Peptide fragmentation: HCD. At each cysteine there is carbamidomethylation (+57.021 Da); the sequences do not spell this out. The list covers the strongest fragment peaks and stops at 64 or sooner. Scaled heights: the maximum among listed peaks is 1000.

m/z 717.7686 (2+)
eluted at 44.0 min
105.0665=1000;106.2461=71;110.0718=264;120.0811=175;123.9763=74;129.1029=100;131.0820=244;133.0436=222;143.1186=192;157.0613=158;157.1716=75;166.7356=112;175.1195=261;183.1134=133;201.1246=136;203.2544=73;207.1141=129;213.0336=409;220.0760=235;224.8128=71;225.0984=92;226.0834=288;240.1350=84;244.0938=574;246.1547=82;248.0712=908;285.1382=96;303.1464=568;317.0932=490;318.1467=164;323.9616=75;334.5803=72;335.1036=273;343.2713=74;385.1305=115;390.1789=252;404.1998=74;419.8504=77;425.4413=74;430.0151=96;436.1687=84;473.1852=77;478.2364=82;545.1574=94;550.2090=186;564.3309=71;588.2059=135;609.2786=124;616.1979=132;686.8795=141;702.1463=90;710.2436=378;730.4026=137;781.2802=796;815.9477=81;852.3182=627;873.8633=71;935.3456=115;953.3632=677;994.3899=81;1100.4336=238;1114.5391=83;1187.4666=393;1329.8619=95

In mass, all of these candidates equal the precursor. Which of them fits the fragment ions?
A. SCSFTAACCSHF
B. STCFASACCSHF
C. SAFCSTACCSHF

A
b and y ions matched: 11 for A, 5 for B and 5 for C.

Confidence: 99%
Peak labels:
| m/z | ion |
|---|---|
| 110.0718 | H immonium |
| 120.0811 | F immonium |
| 133.0436 | C(cam) immonium |
| 220.0760 | a2 |
| 225.0984 | int. SH |
| 248.0712 | b2 |
| 285.1382 | y2-H2O |
| 303.1464 | y2 |
| 317.0932 | b3-H2O |
| 335.1036 | b3 |
| 385.1305 | int. CSH |
| 390.1789 | y3 |
| 550.2090 | y4 |
| 710.2436 | y5 |
| 781.2802 | y6 |
| 852.3182 | y7 |
| 935.3456 | y8-H2O |
| 953.3632 | y8 |
| 1100.4336 | y9 |
| 1187.4666 | y10 |